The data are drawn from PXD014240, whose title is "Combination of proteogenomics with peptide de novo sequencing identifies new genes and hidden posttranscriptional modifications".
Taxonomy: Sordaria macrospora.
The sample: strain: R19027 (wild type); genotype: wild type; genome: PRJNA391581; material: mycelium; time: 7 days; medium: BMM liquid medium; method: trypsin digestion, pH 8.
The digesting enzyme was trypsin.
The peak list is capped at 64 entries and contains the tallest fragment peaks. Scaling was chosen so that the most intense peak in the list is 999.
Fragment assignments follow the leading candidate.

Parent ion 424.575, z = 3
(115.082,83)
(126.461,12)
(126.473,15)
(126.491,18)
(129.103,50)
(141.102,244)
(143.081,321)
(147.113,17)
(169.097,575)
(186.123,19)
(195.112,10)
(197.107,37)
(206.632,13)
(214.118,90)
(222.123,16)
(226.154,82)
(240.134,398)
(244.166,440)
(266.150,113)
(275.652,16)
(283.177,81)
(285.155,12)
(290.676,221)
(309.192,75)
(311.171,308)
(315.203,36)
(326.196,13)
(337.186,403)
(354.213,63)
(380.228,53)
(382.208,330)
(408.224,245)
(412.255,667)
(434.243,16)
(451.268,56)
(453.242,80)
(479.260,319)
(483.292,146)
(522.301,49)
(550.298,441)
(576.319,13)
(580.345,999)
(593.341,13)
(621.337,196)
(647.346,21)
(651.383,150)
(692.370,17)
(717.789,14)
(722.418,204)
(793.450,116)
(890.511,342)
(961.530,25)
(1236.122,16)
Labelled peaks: 580.345: y6 | 412.255: y4 | 169.097: int(AP) | 550.298: b7 | 244.166: y2 | 337.186: int(APAP) | 240.134: int(AAP) | 890.511: y10 | 382.208: b5 | 143.081: b2 | 479.260: b6 | 311.171: b4 | 408.224: int(PAPAA) | 141.102: int(AP-CO) | 290.676: y6 2+ | 722.418: y8 | 621.337: b8 | 651.383: y7 | 483.292: y5 | 793.450: y9 | 266.150: int(PAP) | 214.118: b3 | 226.154: y2-H2O | 283.177: a4 | 354.213: a5 | 451.268: a6 | 129.103: y1-H2O | 522.301: a7 | 315.203: y3 | 186.123: a3 | 147.113: y1 | 692.370: b9 | 593.341: a8 | 326.196: y7 2+ | 206.632: y4 2+
Proposed peptides:
1) AAAPAPAAAPAPAPK (prob. 99%)
Mods: none
Elemental formula: C58H94N16O16
Theoretical neutral mass: 1270.7034 Da
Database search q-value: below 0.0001
Precursor neutral mass: 1270.703 Da
Residues the ladder does not order: none